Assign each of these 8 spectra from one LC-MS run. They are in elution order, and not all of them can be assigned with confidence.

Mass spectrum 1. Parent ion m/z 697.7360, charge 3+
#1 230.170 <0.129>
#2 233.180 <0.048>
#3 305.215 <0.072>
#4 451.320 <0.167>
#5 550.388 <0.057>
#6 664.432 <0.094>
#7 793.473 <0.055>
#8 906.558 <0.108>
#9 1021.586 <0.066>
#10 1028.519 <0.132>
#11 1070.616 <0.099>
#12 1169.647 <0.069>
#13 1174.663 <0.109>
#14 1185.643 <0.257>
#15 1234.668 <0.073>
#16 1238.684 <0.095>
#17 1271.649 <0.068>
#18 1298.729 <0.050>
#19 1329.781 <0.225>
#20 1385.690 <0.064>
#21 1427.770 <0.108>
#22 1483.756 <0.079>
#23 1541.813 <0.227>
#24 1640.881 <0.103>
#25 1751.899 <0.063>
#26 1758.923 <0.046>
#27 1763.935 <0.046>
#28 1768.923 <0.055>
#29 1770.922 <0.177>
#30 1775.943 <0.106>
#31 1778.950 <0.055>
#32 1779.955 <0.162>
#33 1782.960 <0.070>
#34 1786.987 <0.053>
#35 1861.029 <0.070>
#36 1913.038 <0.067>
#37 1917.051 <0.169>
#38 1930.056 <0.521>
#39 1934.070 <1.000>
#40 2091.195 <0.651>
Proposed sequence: [TMTpro]-SMK[TMTpro]DDLENVK[TMTpro] (0.99)
Fragment matches:
#1 230.170 <0.129> <?>
#2 233.180 <0.048> <?>
#3 305.215 <0.072> <cleaved tag>
#4 451.320 <0.167> <y1>
#5 550.388 <0.057> <y2>
#6 664.432 <0.094> <y3>
#7 793.473 <0.055> <y4>
#8 906.558 <0.108> <y5>
#9 1021.586 <0.066> <y6>
#10 1028.519 <0.132> <?>
#11 1070.616 <0.099> <b4>
#12 1169.647 <0.069> <?>
#13 1174.663 <0.109> <?>
#14 1185.643 <0.257> <b5>
#15 1234.668 <0.073> <?>
#16 1238.684 <0.095> <?>
#17 1271.649 <0.068> <?>
#18 1298.729 <0.050> <b6>
#19 1329.781 <0.225> <?>
#20 1385.690 <0.064> <?>
#21 1427.770 <0.108> <b7>
#22 1483.756 <0.079> <?>
#23 1541.813 <0.227> <b8>
#24 1640.881 <0.103> <b9>
#25 1751.899 <0.063> <?>
#26 1758.923 <0.046> <?>
#27 1763.935 <0.046> <?>
#28 1768.923 <0.055> <?>
#29 1770.922 <0.177> <?>
#30 1775.943 <0.106> <?>
#31 1778.950 <0.055> <?>
#32 1779.955 <0.162> <?>
#33 1782.960 <0.070> <?>
#34 1786.987 <0.053> <?>
#35 1861.029 <0.070> <?>
#36 1913.038 <0.067> <?>
#37 1917.051 <0.169> <?>
#38 1930.056 <0.521> <?>
#39 1934.070 <1.000> <?>
#40 2091.195 <0.651> <precursor>

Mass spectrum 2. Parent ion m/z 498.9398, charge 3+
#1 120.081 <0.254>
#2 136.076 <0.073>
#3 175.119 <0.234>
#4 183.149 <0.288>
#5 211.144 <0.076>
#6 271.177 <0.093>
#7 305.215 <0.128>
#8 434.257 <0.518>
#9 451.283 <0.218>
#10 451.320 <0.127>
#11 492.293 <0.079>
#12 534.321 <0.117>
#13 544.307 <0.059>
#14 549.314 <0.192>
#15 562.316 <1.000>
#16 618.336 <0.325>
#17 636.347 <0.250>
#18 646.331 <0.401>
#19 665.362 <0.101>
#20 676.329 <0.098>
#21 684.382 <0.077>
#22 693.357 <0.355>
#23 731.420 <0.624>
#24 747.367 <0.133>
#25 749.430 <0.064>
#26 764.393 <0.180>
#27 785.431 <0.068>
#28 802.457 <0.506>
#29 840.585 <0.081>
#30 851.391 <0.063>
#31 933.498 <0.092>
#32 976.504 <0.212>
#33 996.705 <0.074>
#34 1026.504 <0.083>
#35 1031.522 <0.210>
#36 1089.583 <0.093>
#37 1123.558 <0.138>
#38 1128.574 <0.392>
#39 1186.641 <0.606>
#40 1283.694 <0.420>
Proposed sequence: [TMTpro]-EQMAIS[Dehydrated]GGFIR (0.75)
Fragment matches:
#1 120.081 <0.254> <imm. F>
#2 136.076 <0.073> <?>
#3 175.119 <0.234> <y1>
#4 183.149 <0.288> <?>
#5 211.144 <0.076> <?>
#6 271.177 <0.093> <y2-NH3>
#7 305.215 <0.128> <cleaved tag>
#8 434.257 <0.518> <b1>
#9 451.283 <0.218> <?>
#10 451.320 <0.127> <?>
#11 492.293 <0.079> <y4>
#12 534.321 <0.117> <a2>
#13 544.307 <0.059> <b2-H2O>
#14 549.314 <0.192> <y5>
#15 562.316 <1.000> <b2>
#16 618.336 <0.325> <y6>
#17 636.347 <0.250> <?>
#18 646.331 <0.401> <?>
#19 665.362 <0.101> <a3>
#20 676.329 <0.098> <b3-NH3>
#21 684.382 <0.077> <?>
#22 693.357 <0.355> <b3>
#23 731.420 <0.624> <y7>
#24 747.367 <0.133> <b4-NH3>
#25 749.430 <0.064> <?>
#26 764.393 <0.180> <b4>
#27 785.431 <0.068> <y8-NH3>
#28 802.457 <0.506> <y8>
#29 840.585 <0.081> <?>
#30 851.391 <0.063> <?>
#31 933.498 <0.092> <y9>
#32 976.504 <0.212> <?>
#33 996.705 <0.074> <?>
#34 1026.504 <0.083> <?>
#35 1031.522 <0.210> <?>
#36 1089.583 <0.093> <?>
#37 1123.558 <0.138> <?>
#38 1128.574 <0.392> <?>
#39 1186.641 <0.606> <?>
#40 1283.694 <0.420> <?>

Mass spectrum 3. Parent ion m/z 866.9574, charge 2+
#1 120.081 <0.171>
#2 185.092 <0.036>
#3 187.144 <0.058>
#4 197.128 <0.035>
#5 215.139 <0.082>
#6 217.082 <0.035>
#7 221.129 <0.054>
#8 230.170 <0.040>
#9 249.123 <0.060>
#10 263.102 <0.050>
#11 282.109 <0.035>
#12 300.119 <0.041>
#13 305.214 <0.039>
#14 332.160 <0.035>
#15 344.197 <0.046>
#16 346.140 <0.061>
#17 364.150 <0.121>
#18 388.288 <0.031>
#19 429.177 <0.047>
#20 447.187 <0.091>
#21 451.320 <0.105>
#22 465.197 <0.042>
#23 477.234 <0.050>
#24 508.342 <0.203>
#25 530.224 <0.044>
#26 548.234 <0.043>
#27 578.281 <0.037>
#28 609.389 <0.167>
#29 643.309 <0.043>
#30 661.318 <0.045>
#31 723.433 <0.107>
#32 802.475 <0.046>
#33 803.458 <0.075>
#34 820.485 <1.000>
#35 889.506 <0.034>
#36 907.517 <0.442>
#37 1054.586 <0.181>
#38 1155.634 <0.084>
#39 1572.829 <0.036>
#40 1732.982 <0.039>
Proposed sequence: LTFDTTFSPNTGK[TMTpro] (0.99)
Fragment matches:
#1 120.081 <0.171> <imm. F>
#2 185.092 <0.036> <internal-SP>
#3 187.144 <0.058> <a2>
#4 197.128 <0.035> <b2-H2O>
#5 215.139 <0.082> <b2>
#6 217.082 <0.035> <internal-DT>
#7 221.129 <0.054> <internal-TF-CO>
#8 230.170 <0.040> <?>
#9 249.123 <0.060> <internal-TF>
#10 263.102 <0.050> <internal-FD>
#11 282.109 <0.035> <?>
#12 300.119 <0.041> <?>
#13 305.214 <0.039> <cleaved tag>
#14 332.160 <0.035> <internal-FSP>
#15 344.197 <0.046> <b3-H2O>
#16 346.140 <0.061> <internal-TFD-H2O>
#17 364.150 <0.121> <internal-TFD>
#18 388.288 <0.031> <?>
#19 429.177 <0.047> <?>
#20 447.187 <0.091> <?>
#21 451.320 <0.105> <y1>
#22 465.197 <0.042> <internal-TFDT>
#23 477.234 <0.050> <b4>
#24 508.342 <0.203> <y2>
#25 530.224 <0.044> <?>
#26 548.234 <0.043> <?>
#27 578.281 <0.037> <b5>
#28 609.389 <0.167> <y3>
#29 643.309 <0.043> <?>
#30 661.318 <0.045> <b6-H2O>
#31 723.433 <0.107> <y4>
#32 802.475 <0.046> <y5-H2O>
#33 803.458 <0.075> <y5-NH3>
#34 820.485 <1.000> <y5>
#35 889.506 <0.034> <y6-H2O>
#36 907.517 <0.442> <y6>
#37 1054.586 <0.181> <y7>
#38 1155.634 <0.084> <y8>
#39 1572.829 <0.036> <?>
#40 1732.982 <0.039> <?>

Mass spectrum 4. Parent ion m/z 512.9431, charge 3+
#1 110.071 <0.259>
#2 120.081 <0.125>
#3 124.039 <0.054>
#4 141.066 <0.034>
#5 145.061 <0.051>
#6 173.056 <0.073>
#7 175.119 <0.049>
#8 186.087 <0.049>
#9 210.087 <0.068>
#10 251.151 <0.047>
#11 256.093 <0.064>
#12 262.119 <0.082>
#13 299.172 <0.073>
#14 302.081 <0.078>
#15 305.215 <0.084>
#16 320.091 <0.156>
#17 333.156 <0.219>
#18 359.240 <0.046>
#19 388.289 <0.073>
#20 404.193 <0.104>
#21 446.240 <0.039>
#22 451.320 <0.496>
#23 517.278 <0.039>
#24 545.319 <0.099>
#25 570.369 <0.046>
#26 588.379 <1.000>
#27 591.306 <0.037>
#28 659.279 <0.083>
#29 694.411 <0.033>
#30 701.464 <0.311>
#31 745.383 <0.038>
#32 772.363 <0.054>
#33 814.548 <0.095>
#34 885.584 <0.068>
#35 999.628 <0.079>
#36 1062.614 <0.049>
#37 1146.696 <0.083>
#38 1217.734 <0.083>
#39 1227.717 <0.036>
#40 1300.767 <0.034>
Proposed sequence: [TMTpro]-GNN[Deamidated]SSNIWALR (0.20) or [TMTpro]-GN[Deamidated]NSSNIWALR (0.15)
Same sequence; the site is what is uncertain.
Fragment matches for the first candidate:
#1 110.071 <0.259> <?>
#2 120.081 <0.125> <?>
#3 124.039 <0.054> <?>
#4 141.066 <0.034> <?>
#5 145.061 <0.051> <?>
#6 173.056 <0.073> <?>
#7 175.119 <0.049> <y1>
#8 186.087 <0.049> <?>
#9 210.087 <0.068> <?>
#10 251.151 <0.047> <?>
#11 256.093 <0.064> <?>
#12 262.119 <0.082> <?>
#13 299.172 <0.073> <?>
#14 302.081 <0.078> <?>
#15 305.215 <0.084> <cleaved tag>
#16 320.091 <0.156> <?>
#17 333.156 <0.219> <?>
#18 359.240 <0.046> <y3>
#19 388.289 <0.073> <?>
#20 404.193 <0.104> <?>
#21 446.240 <0.039> <?>
#22 451.320 <0.496> <?>
#23 517.278 <0.039> <?>
#24 545.319 <0.099> <y4>
#25 570.369 <0.046> <?>
#26 588.379 <1.000> <?>
#27 591.306 <0.037> <b3>
#28 659.279 <0.083> <?>
#29 694.411 <0.033> <?>
#30 701.464 <0.311> <?>
#31 745.383 <0.038> <?>
#32 772.363 <0.054> <?>
#33 814.548 <0.095> <?>
#34 885.584 <0.068> <?>
#35 999.628 <0.079> <?>
#36 1062.614 <0.049> <?>
#37 1146.696 <0.083> <?>
#38 1217.734 <0.083> <?>
#39 1227.717 <0.036> <?>
#40 1300.767 <0.034> <?>

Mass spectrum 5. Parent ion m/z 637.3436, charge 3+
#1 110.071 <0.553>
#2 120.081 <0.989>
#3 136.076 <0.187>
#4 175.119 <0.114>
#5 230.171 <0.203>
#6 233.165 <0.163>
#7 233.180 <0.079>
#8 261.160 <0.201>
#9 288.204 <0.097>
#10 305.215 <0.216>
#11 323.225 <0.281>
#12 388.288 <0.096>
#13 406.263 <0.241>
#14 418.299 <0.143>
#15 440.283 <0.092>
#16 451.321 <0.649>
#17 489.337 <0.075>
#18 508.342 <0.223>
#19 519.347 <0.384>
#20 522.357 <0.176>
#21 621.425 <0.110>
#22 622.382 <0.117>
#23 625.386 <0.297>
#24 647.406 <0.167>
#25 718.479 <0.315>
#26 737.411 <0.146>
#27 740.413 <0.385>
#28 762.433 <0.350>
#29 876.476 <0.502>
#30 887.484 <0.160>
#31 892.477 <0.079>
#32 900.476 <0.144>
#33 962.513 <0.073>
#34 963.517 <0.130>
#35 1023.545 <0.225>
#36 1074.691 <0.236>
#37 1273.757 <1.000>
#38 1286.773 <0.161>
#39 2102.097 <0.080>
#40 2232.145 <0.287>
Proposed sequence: [TMTpro]-TIQN[Deamidated]NFFDSSK[TMTpro] (0.95)
Fragment matches:
#1 110.071 <0.553> <?>
#2 120.081 <0.989> <imm. F>
#3 136.076 <0.187> <?>
#4 175.119 <0.114> <?>
#5 230.171 <0.203> <?>
#6 233.165 <0.163> <?>
#7 233.180 <0.079> <?>
#8 261.160 <0.201> <?>
#9 288.204 <0.097> <?>
#10 305.215 <0.216> <cleaved tag>
#11 323.225 <0.281> <?>
#12 388.288 <0.096> <?>
#13 406.263 <0.241> <b1>
#14 418.299 <0.143> <?>
#15 440.283 <0.092> <?>
#16 451.321 <0.649> <y1>
#17 489.337 <0.075> <?>
#18 508.342 <0.223> <?>
#19 519.347 <0.384> <b2>
#20 522.357 <0.176> <?>
#21 621.425 <0.110> <?>
#22 622.382 <0.117> <?>
#23 625.386 <0.297> <y3>
#24 647.406 <0.167> <b3>
#25 718.479 <0.315> <?>
#26 737.411 <0.146> <?>
#27 740.413 <0.385> <y4>
#28 762.433 <0.350> <b4>
#29 876.476 <0.502> <b5>
#30 887.484 <0.160> <y5>
#31 892.477 <0.079> <?>
#32 900.476 <0.144> <?>
#33 962.513 <0.073> <?>
#34 963.517 <0.130> <?>
#35 1023.545 <0.225> <b6>
#36 1074.691 <0.236> <?>
#37 1273.757 <1.000> <?>
#38 1286.773 <0.161> <?>
#39 2102.097 <0.080> <?>
#40 2232.145 <0.287> <?>

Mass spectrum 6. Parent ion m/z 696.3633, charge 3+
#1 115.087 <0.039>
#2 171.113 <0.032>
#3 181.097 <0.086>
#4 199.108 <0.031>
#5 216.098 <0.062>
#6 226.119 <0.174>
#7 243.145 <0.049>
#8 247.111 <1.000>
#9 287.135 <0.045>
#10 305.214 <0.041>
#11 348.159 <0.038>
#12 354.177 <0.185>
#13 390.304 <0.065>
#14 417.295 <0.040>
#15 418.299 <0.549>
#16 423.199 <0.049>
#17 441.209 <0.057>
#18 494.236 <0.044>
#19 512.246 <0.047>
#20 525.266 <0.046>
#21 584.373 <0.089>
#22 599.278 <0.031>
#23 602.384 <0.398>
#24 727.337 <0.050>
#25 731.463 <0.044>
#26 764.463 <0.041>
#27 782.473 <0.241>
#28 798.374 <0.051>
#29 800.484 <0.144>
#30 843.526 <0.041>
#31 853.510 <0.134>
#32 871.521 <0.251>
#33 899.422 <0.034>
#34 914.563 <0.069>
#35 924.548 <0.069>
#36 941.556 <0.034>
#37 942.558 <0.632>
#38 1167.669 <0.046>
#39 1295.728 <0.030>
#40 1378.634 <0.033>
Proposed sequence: [TMTpro]-LPSPTAAPQQSASQATPM (0.99)
Fragment matches:
#1 115.087 <0.039> <?>
#2 171.113 <0.032> <internal-PT-CO>
#3 181.097 <0.086> <internal-PT-H2O>
#4 199.108 <0.031> <internal-PT>
#5 216.098 <0.062> <internal-QS>
#6 226.119 <0.174> <internal-PQ>
#7 243.145 <0.049> <?>
#8 247.111 <1.000> <y2>
#9 287.135 <0.045> <internal-QSA>
#10 305.214 <0.041> <cleaved tag>
#11 348.159 <0.038> <y3>
#12 354.177 <0.185> <internal-PQQ>
#13 390.304 <0.065> <a1>
#14 417.295 <0.040> <?>
#15 418.299 <0.549> <b1>
#16 423.199 <0.049> <?>
#17 441.209 <0.057> <internal-PQQS>
#18 494.236 <0.044> <?>
#19 512.246 <0.047> <internal-PQQSA>
#20 525.266 <0.046> <internal-PSPTAA>
#21 584.373 <0.089> <b3-H2O>
#22 599.278 <0.031> <internal-PQQSAS>
#23 602.384 <0.398> <b3>
#24 727.337 <0.050> <?>
#25 731.463 <0.044> <?>
#26 764.463 <0.041> <?>
#27 782.473 <0.241> <b5-H2O>
#28 798.374 <0.051> <?>
#29 800.484 <0.144> <b5>
#30 843.526 <0.041> <a6>
#31 853.510 <0.134> <b6-H2O>
#32 871.521 <0.251> <b6>
#33 899.422 <0.034> <?>
#34 914.563 <0.069> <a7>
#35 924.548 <0.069> <b7-H2O>
#36 941.556 <0.034> <?>
#37 942.558 <0.632> <b7>
#38 1167.669 <0.046> <b9>
#39 1295.728 <0.030> <b10>
#40 1378.634 <0.033> <?>

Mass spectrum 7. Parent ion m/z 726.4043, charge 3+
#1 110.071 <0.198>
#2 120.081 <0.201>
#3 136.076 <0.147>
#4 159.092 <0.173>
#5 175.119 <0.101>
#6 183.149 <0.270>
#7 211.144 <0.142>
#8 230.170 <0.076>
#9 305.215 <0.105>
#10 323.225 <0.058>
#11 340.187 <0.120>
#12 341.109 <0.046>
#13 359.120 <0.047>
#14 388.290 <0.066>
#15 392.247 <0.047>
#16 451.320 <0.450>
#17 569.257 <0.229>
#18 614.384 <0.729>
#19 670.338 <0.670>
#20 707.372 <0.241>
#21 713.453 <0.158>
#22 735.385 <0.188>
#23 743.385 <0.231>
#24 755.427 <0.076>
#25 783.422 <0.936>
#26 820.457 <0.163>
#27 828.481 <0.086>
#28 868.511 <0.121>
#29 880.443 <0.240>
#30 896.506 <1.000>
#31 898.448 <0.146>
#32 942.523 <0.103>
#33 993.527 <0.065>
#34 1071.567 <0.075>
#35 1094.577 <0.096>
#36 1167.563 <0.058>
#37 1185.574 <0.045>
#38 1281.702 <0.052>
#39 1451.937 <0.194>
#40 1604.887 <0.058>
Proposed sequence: [TMTpro]-SYDLLPIENDVYK[TMTpro] (0.99)
Fragment matches:
#1 110.071 <0.198> <?>
#2 120.081 <0.201> <?>
#3 136.076 <0.147> <imm. Y>
#4 159.092 <0.173> <?>
#5 175.119 <0.101> <?>
#6 183.149 <0.270> <internal-LP-CO>
#7 211.144 <0.142> <internal-LP>
#8 230.170 <0.076> <?>
#9 305.215 <0.105> <cleaved tag>
#10 323.225 <0.058> <?>
#11 340.187 <0.120> <internal-PIE>
#12 341.109 <0.046> <internal-END-H2O>
#13 359.120 <0.047> <internal-END>
#14 388.290 <0.066> <?>
#15 392.247 <0.047> <b1>
#16 451.320 <0.450> <y1>
#17 569.257 <0.229> <internal-PIEND>
#18 614.384 <0.729> <y2>
#19 670.338 <0.670> <b3>
#20 707.372 <0.241> <?>
#21 713.453 <0.158> <y3>
#22 735.385 <0.188> <?>
#23 743.385 <0.231> <?>
#24 755.427 <0.076> <a4>
#25 783.422 <0.936> <b4>
#26 820.457 <0.163> <?>
#27 828.481 <0.086> <y4>
#28 868.511 <0.121> <a5>
#29 880.443 <0.240> <?>
#30 896.506 <1.000> <b5>
#31 898.448 <0.146> <?>
#32 942.523 <0.103> <y5>
#33 993.527 <0.065> <?>
#34 1071.567 <0.075> <y6>
#35 1094.577 <0.096> <?>
#36 1167.563 <0.058> <?>
#37 1185.574 <0.045> <?>
#38 1281.702 <0.052> <y8>
#39 1451.937 <0.194> <?>
#40 1604.887 <0.058> <y11-H2O>

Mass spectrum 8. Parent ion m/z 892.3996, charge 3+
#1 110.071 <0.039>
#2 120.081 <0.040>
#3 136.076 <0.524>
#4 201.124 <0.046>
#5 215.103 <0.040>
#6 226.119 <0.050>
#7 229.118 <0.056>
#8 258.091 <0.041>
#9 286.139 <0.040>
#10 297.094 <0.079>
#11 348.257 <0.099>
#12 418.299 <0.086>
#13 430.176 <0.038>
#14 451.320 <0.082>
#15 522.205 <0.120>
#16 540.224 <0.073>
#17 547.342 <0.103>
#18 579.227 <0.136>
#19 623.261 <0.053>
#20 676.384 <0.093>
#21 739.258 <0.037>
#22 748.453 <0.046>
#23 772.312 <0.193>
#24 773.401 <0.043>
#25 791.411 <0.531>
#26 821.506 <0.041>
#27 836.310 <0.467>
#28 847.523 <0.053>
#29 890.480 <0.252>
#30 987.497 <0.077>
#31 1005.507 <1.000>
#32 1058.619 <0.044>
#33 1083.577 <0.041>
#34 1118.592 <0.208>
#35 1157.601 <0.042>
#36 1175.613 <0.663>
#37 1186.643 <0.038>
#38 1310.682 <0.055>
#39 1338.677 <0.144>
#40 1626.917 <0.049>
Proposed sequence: [TMTpro]-LEEDVDLGYVEDGTPC[Carbamidomethyl]GPQMM[Oxidation] (0.55) or [TMTpro]-LEEDVDLGYVEDGTPC[Carbamidomethyl]GPQM[Oxidation]M (0.45)
Same sequence; the site is what is uncertain.
Fragment matches for the first candidate:
#1 110.071 <0.039> <?>
#2 120.081 <0.040> <?>
#3 136.076 <0.524> <imm. Y>
#4 201.124 <0.046> <internal-DL-CO>
#5 215.103 <0.040> <internal-DV>
#6 226.119 <0.050> <internal-PQ>
#7 229.118 <0.056> <internal-DL>
#8 258.091 <0.041> <internal-PC[Carbamidomethyl]>
#9 286.139 <0.040> <internal-DLG>
#10 297.094 <0.079> <y2>
#11 348.257 <0.099> <?>
#12 418.299 <0.086> <b1>
#13 430.176 <0.038> <?>
#14 451.320 <0.082> <?>
#15 522.205 <0.120> <y4>
#16 540.224 <0.073> <internal-PC[Carbamidomethyl]GPQ>
#17 547.342 <0.103> <b2>
#18 579.227 <0.136> <y5>
#19 623.261 <0.053> <?>
#20 676.384 <0.093> <b3>
#21 739.258 <0.037> <y6>
#22 748.453 <0.046> <?>
#23 772.312 <0.193> <y7-CH4SO>
#24 773.401 <0.043> <b4-H2O>
#25 791.411 <0.531> <b4>
#26 821.506 <0.041> <?>
#27 836.310 <0.467> <y7>
#28 847.523 <0.053> <?>
#29 890.480 <0.252> <b5>
#30 987.497 <0.077> <b6-H2O>
#31 1005.507 <1.000> <b6>
#32 1058.619 <0.044> <?>
#33 1083.577 <0.041> <?>
#34 1118.592 <0.208> <b7>
#35 1157.601 <0.042> <b8-H2O>
#36 1175.613 <0.663> <b8>
#37 1186.643 <0.038> <?>
#38 1310.682 <0.055> <a9>
#39 1338.677 <0.144> <b9>
#40 1626.917 <0.049> <?>

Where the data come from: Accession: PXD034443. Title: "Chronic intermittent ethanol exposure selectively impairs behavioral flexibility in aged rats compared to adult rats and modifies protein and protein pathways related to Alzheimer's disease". Sample: Rattus norvegicus. The sample: material: hippocampus; time: young adult (8 weeks old at start); tmt mix: ethanol gavage and water gavage rats; fraction: 3. The protease here was trypsin. The experiment used Q Exactive HF as its mass spectrometer.